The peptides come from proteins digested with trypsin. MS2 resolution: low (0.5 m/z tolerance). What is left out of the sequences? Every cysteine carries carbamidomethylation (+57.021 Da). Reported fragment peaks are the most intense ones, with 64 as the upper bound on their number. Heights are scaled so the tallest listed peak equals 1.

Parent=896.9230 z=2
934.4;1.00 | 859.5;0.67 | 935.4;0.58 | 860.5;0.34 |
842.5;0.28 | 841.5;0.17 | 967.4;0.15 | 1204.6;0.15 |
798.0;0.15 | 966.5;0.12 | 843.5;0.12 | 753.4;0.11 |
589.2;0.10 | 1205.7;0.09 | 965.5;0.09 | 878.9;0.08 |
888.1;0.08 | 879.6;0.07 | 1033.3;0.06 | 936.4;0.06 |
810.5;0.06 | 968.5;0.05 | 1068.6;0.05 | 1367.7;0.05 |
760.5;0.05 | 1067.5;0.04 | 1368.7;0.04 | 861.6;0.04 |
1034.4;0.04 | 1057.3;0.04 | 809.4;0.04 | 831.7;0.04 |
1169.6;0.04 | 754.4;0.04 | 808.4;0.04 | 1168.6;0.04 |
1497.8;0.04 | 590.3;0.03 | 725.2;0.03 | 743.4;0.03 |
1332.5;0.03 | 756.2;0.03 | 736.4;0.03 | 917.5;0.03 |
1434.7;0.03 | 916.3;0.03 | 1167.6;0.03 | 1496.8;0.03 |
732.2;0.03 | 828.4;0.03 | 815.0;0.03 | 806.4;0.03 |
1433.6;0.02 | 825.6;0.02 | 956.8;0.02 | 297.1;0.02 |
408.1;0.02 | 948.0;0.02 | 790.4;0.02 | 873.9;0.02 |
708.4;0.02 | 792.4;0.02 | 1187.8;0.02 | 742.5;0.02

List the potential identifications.
FVLTGNQVPTFYEDY
P(correct): 0.99

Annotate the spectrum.
297.1	y2
408.1	y3-H2O
589.2	y4
590.3	y4 13C
736.4	y5
742.5	b7-H2O
743.4	b7-NH3
760.5	b7
841.5	b8-H2O
842.5	b8-NH3
843.5	b8-NH3 13C
859.5	b8
860.5	b8 13C
888.1	prec-H2O²⁺
916.3	y7-H2O
934.4	y7
935.4	y7 13C
1204.6	b11
1205.7	b11 13C
1367.7	b12
1368.7	b12 13C
1433.6	y12
1496.8	b13

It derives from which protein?
Proteasome subunit beta (CGI_10010305, K1QBT2), residues 204 to 218 (other genes whose proteins hold it: 1).